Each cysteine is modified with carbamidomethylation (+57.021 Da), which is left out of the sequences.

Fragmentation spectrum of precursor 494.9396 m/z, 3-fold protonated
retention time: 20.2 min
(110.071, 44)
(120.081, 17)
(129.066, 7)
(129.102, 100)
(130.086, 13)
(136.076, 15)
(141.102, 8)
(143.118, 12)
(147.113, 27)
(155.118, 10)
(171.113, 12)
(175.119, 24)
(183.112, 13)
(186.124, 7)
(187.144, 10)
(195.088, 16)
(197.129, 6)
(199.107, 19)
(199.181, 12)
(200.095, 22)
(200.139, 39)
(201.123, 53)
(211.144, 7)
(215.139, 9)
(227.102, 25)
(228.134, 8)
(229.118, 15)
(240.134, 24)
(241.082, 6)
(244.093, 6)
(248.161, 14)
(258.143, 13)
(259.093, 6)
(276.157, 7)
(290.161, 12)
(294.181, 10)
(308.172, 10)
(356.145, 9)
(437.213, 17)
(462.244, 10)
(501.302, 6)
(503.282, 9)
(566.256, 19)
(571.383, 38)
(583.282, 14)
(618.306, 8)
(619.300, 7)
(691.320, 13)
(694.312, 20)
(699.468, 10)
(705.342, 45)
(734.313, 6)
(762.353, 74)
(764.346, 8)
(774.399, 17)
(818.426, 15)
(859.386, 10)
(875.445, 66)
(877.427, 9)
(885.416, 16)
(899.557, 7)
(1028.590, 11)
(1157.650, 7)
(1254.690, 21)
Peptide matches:
  VEPEEAEKPLLTK (confidence 0.99)
Chemical formula: C66H111N15O23; Monoisotopic mass: 1481.7977 Da; Precursor mass error: -0.5 ppm; Share of listed intensity explained: 30%; Bond coverage: 8 of 12; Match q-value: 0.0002; Species: Apis mellifera; Order taken from the database: V1-E2, A6-E7, P9-L11
Peak labels: 129.102 = y(1)-H2O, 130.086 = y(1)-NH3, 147.113 = y(1), 201.123 = a(2), 229.118 = b(2), 248.161 = y(2), 356.145 = int. EPE, 566.256 = b(5)-H2O, 571.383 = y(5), 699.468 = y(6), 899.557 = y(8), 1028.590 = y(9), 1157.650 = y(10), 1254.690 = y(11)

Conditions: Biological source: Apis mellifera. Enzyme: trypsin. Spectra from Q Exactive.